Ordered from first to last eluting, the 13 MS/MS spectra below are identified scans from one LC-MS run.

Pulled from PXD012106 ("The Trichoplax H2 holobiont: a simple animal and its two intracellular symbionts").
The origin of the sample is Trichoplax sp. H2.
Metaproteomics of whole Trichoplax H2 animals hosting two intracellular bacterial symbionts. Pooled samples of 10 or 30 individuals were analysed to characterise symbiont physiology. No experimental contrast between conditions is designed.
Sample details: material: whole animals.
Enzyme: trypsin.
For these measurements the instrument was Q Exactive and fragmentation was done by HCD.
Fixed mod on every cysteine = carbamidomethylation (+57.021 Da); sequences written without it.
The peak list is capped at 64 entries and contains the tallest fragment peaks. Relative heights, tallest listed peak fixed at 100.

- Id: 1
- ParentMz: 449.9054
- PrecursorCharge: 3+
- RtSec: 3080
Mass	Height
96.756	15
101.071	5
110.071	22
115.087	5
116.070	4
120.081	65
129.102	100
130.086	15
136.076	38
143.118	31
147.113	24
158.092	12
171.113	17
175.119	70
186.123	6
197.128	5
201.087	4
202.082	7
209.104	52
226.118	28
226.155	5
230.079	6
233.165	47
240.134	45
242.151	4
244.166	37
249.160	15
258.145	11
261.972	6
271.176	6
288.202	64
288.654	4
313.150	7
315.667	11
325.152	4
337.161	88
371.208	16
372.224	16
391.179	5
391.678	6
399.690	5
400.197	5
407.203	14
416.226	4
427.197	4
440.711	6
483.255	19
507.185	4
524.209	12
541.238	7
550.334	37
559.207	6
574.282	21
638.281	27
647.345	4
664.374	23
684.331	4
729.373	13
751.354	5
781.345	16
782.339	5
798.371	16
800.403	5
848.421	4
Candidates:
- KEPQSNNVYIR 0.99
Peak assignments: 101.071 immonium Q, 136.076 immonium Y, 158.092 y1-NH3, 175.119 y1, 240.134 b2-H2O, 258.145 b2, 271.176 y2-NH3, 288.202 y2, 313.150 int PQS, 391.179 b7-NH3(2+), 399.690 b7(2+), 440.711 b8-NH3(2+), 483.255 b4, 541.238 int PQSNN, 550.334 y4, 647.345 y5-NH3, 664.374 y5, 684.331 b6, 781.345 b7-NH3, 798.371 b7, 848.421 y7-NH3

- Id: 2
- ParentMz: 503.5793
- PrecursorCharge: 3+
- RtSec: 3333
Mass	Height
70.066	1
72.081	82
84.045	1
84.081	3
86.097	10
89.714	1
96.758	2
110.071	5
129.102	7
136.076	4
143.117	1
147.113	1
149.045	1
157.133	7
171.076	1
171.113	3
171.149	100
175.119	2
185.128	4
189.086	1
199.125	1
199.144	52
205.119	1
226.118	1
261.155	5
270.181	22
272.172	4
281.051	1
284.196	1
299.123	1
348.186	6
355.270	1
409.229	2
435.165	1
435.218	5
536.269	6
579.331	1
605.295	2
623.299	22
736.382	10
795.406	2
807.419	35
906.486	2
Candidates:
- QADHYVSEGLHPR 0.90
Peak assignments: 70.066 immonium P, 72.081 immonium V, 84.045 immonium E-H2O, 86.097 immonium L/I, 110.071 immonium H, 136.076 immonium Y, 175.119 y1, 205.119 y3(2+), 272.172 y2, 299.123 b5-H2O(2+), 409.229 y3, 435.165 b4-NH3, 579.331 y5, 795.406 y7
Further peaks fit a co-eluting peptide: VVALSTSSNK, 2+, precursor 503.28. Ions: 147.113 y1, 199.144 b2, 261.155 y2, 270.181 b3, 348.186 y3, 435.218 y4, 536.269 y5, 623.299 y6, 736.382 y7, 807.419 y8, 906.486 y9

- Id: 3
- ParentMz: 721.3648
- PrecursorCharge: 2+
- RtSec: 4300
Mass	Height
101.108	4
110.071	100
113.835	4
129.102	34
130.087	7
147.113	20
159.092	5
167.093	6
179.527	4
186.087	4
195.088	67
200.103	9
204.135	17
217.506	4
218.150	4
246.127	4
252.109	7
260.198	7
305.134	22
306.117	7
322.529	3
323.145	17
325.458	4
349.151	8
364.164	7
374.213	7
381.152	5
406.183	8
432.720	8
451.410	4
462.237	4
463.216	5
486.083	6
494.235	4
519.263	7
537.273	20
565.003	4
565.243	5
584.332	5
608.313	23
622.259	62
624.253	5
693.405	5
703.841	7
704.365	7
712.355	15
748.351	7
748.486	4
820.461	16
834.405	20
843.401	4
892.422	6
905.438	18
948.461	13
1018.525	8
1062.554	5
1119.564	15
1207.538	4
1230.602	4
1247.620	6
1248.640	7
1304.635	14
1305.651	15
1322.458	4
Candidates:
- HGQTLALVGGSGCGK 0.99
Peak assignments: 101.108 immonium K, 110.071 immonium H, 129.102 y1-H2O, 130.087 y1-NH3, 147.113 y1, 167.093 a2, 186.087 int GQ, 195.088 b2, 204.135 y2, 305.134 b3-H2O, 306.117 b3-NH3, 323.145 b3, 364.164 y3, 406.183 b4-H2O, 519.263 b5-H2O, 537.273 b5, 565.243 y6, 608.313 b6, 622.259 y7, 704.365 b7-NH3, 712.355 precursor-H2O(2+), 820.461 b8, 834.405 y9, 905.438 y10, 1018.525 y11, 1119.564 y12, 1230.602 y13-NH3, 1247.620 y13

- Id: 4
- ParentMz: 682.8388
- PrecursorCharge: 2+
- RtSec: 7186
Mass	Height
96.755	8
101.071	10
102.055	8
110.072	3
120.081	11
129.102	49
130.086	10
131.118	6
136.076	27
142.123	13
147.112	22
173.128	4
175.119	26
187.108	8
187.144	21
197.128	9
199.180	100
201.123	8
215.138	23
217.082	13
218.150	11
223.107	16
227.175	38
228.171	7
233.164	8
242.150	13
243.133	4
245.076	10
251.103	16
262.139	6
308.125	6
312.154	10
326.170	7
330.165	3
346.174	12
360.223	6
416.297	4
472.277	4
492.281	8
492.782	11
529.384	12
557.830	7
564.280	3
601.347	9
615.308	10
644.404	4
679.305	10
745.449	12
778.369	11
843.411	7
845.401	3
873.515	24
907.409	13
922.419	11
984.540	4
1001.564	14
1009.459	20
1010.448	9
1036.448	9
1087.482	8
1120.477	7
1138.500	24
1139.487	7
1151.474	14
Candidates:
- IIESGDENFNVK 0.99
Peak assignments: 102.055 immonium E, 120.081 immonium F, 129.102 y1-H2O, 130.086 y1-NH3, 147.112 y1, 199.180 a2, 227.175 b2, 228.171 y2-H2O, 312.154 int IES-H2O, 330.165 int IES, 360.223 y3, 922.419 y8, 1009.459 y9, 1138.500 y10

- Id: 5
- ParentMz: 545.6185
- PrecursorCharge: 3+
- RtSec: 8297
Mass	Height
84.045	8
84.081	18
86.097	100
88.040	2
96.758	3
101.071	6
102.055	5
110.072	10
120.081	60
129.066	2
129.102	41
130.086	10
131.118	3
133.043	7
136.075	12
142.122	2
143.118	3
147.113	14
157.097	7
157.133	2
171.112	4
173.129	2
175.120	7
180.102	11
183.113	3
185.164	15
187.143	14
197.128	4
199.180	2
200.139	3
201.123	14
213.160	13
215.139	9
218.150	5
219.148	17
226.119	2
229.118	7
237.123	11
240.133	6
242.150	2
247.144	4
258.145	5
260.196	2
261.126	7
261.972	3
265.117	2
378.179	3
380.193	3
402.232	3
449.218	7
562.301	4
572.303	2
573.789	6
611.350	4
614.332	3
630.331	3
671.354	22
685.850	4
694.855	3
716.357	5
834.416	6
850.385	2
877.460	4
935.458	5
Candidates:
- LTNKDVICQIACAK at M+1 0.90
Peak assignments: 84.045 immonium Q-NH3, 84.081 immonium K-NH3, 86.097 immonium L/I, 88.040 immonium D, 101.071 immonium Q, 129.102 y1-H2O, 130.086 y1-NH3, 133.043 immonium C(cam), 147.113 y1, 187.143 a2, 197.128 b2-H2O, 200.139 y2-H2O, 201.123 y2-NH3, 215.139 b2, 218.150 y2, 378.179 y3, 449.218 y4, 562.301 y5, 572.303 b5, 850.385 y7
Further peaks fit a co-eluting peptide: GVTYGYLYR, 2+, precursor 546.28. Ions: 157.097 b2, 175.120 y1, 258.145 b3, 614.332 y4, 671.354 y5, 834.416 y6, 935.458 y7

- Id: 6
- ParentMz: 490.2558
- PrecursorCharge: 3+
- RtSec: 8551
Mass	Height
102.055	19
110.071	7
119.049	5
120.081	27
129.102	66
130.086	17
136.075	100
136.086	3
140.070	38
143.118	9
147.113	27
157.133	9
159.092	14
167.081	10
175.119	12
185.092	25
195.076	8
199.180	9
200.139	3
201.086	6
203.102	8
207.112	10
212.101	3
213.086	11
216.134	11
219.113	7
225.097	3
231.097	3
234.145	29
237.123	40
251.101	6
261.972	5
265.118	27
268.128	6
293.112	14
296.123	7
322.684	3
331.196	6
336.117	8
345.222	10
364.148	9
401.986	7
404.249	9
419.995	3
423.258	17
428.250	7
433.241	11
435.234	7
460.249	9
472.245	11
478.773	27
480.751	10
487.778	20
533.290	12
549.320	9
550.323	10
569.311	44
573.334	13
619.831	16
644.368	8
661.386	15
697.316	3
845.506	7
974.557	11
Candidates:
- ETTYEAIKEAVSK 0.99
Peak assignments: 102.055 a1, 129.102 y1-H2O, 130.086 y1-NH3, 136.075 immonium Y, 147.113 y1, 201.086 int EA, 203.102 a2, 213.086 b2-H2O, 216.134 y2-H2O, 231.097 b2, 234.145 y2, 237.123 int TY-CO, 265.118 int TY, 293.112 int YE, 322.684 y6-NH3(2+), 331.196 y6(2+), 364.148 int YEA, 404.249 y4, 423.258 y8(2+), 428.250 int KEAV, 478.773 y9-H2O(2+), 487.778 y9(2+), 533.290 y5, 569.311 y10(2+), 619.831 y11(2+), 661.386 y6, 845.506 y8, 974.557 y9

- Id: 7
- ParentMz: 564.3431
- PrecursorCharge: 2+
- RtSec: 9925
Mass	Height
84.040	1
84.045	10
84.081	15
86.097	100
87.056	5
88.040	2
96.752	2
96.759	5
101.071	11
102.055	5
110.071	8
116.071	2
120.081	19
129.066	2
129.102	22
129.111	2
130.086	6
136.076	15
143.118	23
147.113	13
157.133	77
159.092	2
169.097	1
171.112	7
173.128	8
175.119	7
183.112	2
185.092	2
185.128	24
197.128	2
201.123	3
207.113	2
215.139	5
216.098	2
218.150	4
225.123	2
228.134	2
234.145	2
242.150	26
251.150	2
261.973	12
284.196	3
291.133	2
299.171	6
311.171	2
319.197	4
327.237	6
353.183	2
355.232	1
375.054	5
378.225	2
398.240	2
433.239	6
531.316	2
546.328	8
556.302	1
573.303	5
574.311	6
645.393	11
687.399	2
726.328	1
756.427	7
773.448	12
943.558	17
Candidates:
- AIGIQVLNTAK 0.99
Peak assignments: 84.045 immonium Q-NH3, 84.081 immonium K-NH3, 86.097 immonium L/I, 87.056 immonium N, 101.071 immonium Q, 129.102 y1-H2O, 130.086 y1-NH3, 143.118 int IG-CO, 147.113 y1, 157.133 a2, 171.112 int IG, 185.128 b2, 201.123 y2-NH3, 216.098 int NT, 218.150 y2, 228.134 int QV, 242.150 b3, 284.196 int IGI, 299.171 int GIQ, 319.197 y3, 327.237 a4, 355.232 b4, 378.225 y7-H2O(2+), 398.240 int GIQV, 433.239 y4, 546.328 y5, 645.393 y6, 756.427 y7-NH3, 773.448 y7, 943.558 y9

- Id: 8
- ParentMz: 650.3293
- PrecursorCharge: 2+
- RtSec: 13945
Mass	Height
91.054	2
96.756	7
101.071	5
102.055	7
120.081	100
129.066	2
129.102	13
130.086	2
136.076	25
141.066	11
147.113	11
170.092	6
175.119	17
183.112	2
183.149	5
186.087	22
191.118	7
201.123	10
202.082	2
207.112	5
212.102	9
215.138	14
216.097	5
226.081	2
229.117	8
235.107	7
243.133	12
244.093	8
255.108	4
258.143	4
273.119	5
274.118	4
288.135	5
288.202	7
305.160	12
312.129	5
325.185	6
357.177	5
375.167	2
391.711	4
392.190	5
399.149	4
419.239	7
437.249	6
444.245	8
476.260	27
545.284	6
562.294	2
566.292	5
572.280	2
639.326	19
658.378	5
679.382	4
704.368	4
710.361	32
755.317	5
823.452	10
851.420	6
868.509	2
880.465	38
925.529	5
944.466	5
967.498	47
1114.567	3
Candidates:
- GGAFSGLAYGPFR 0.99
Peak assignments: 101.071 int GA-CO, 120.081 immonium F, 129.066 int GA, 136.076 immonium Y, 175.119 y1, 186.087 b3, 207.112 int FS-CO, 235.107 int FS, 258.143 int SGL, 305.160 y2-NH3, 419.239 y3, 476.260 y4, 572.280 b7-H2O, 639.326 y5, 710.361 y6, 823.452 y7, 880.465 y8, 967.498 y9, 1114.567 y10

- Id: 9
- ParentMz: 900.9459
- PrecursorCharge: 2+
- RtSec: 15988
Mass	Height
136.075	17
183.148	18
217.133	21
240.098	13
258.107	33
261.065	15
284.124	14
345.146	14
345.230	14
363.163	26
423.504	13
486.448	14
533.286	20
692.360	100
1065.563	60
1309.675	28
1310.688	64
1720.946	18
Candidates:
- FSQEPFPLYPGEVYK 0.90
Peak assignments: 136.075 immonium Y, 240.098 int QE-H2O, 258.107 int QE, 284.124 int PGE, 363.163 b3, 533.286 y9(2+), 692.360 y6, 1065.563 y9, 1309.675 y11

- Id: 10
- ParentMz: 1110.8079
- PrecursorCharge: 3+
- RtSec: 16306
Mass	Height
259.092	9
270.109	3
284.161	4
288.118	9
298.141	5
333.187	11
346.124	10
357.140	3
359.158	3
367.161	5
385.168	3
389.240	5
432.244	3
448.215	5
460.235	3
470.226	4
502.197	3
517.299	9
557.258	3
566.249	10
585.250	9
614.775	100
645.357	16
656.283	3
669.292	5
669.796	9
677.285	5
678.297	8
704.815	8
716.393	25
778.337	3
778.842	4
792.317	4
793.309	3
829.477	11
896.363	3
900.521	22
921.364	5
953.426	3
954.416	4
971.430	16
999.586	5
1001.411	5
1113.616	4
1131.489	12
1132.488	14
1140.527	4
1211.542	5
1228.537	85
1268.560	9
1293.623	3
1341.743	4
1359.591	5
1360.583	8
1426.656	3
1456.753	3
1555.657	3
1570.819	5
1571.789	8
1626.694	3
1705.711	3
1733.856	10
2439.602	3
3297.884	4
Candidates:
- LGLGVDDDDAPAESAEASEEMPPLEDNDDASR 0.90
Peak assignments: 259.092 int EE, 270.109 int AES-H2O, 288.118 int AES, 298.141 int PAE, 333.187 y3, 346.124 int SEE, 359.158 int AESA, 385.168 int PAES, 448.215 y4, 566.249 y10(2+), 585.250 int PAESAE, 614.775 y11(2+), 677.285 y6, 792.317 y7, 921.364 y8, 953.426 b10-H2O, 971.430 b10, 1131.489 y10, 1132.488 y10 iso1, 1228.537 y11, 1268.560 b13, 1359.591 y12, 1555.657 b16, 1626.694 b17
Further peaks fit a co-eluting peptide: TSIDAYDNLDNVALAQQLEK, 2+, precursor 1111.05. Ions: 389.240 y3, 517.299 y4, 645.357 y5, 716.393 y6, 829.477 y7, 999.586 y9, 1341.743 y12

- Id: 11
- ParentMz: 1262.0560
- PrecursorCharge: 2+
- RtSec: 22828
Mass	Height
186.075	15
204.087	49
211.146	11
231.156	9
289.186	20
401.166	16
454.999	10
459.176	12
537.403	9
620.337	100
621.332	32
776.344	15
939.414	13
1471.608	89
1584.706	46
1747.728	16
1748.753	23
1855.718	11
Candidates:
- GIDDLDFYIGDDCFEQPAYAAK 0.90
Peak assignments: 289.186 y3, 401.166 b4, 620.337 y6, 776.344 b7, 939.414 b8, 1471.608 y13, 1584.706 y14

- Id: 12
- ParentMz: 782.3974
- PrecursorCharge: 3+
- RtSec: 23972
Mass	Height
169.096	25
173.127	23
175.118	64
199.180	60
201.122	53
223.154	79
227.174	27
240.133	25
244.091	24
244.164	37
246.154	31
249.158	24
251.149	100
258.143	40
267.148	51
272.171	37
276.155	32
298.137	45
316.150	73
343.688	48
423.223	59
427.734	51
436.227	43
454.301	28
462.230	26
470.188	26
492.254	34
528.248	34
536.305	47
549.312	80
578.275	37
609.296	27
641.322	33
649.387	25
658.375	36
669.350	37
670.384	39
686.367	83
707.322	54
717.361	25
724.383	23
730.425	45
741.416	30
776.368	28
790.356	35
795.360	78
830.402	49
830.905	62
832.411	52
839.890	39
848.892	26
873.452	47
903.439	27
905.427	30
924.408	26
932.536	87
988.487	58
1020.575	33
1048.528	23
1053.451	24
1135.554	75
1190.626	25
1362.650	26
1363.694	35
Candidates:
- HLNALHPAEGDEEPSVILFEK 0.99
Peak assignments: 169.096 int PA, 199.180 int IL-CO, 223.154 a2, 227.174 int IL, 251.149 b2, 258.143 y2-H2O, 276.155 y2, 298.137 int PAE, 343.688 b6(2+), 423.223 y3, 427.734 b8(2+), 436.227 b4, 470.188 int PAEGD, 492.254 b9(2+), 536.305 y4, 549.312 b5, 578.275 b11(2+), 649.387 y5, 658.375 a6, 669.350 b6-NH3, 686.367 b6, 707.322 b13(2+), 790.356 b15-H2O(2+), 830.402 y15(2+), 830.905 y15(2+) iso1, 839.890 b16-H2O(2+), 848.892 b16(2+), 905.427 b17(2+), 932.536 y8, 1190.626 y10, 1362.650 y12

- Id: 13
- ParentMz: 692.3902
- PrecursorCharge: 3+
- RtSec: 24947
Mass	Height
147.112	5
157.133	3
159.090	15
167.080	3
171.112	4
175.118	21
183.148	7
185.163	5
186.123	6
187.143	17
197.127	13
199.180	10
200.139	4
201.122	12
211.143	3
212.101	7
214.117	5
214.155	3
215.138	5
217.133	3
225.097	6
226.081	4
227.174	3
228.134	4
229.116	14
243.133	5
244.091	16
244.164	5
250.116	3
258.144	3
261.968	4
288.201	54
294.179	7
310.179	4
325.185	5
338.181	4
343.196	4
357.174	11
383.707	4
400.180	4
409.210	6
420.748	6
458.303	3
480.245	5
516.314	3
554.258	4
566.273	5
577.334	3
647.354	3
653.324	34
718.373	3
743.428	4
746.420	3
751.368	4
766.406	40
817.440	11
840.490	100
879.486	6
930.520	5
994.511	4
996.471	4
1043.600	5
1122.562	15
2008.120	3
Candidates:
- SHLSEVIIDQIPNLIDLR 0.99
Peak assignments: 175.118 y1, 183.148 int IP-CO, 199.180 int II-CO, 200.139 int NL-CO, 201.122 int LS, 211.143 int IP, 212.101 int PN, 225.097 b2, 227.174 int II, 228.134 int NL, 229.116 int EV, 244.091 int DQ, 288.201 y2, 325.185 int IPN, 338.181 b3, 357.174 int IDQ, 383.707 b7(2+), 420.748 y7(2+), 516.314 y4, 554.258 b5, 653.324 b6, 743.428 y6, 766.406 b7, 840.490 y7, 879.486 b8, 994.511 b9, 1122.562 b10